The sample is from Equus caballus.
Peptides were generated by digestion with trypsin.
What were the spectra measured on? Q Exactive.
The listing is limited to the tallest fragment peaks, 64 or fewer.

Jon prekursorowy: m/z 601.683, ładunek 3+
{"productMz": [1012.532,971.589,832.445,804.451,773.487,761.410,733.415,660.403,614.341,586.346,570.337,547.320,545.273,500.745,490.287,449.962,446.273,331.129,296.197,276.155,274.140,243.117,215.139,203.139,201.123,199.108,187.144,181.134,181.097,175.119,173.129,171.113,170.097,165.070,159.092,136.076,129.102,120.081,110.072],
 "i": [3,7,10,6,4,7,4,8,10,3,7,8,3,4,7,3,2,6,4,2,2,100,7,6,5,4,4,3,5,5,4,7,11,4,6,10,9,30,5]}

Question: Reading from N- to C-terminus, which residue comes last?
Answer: R = arginine.

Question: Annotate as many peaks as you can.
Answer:
120.081	imm. F
175.119	y1
446.273	y4
547.320	y5
586.346	y11-H2O++
614.341	b5
660.403	y6
733.415	a6
761.410	b6
773.487	y7
804.451	a7
832.445	b7
971.589	y9
1012.532	b9-H2O

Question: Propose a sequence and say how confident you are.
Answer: RNPFVFAPTLLTVATR 99%

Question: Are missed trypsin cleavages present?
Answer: Missed sites: 1, after R1.

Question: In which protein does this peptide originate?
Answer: Afamin (AFM, F7B3I5), residues 169 to 184.

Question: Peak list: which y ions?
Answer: y1, y4, y5, y6, y7 and y9.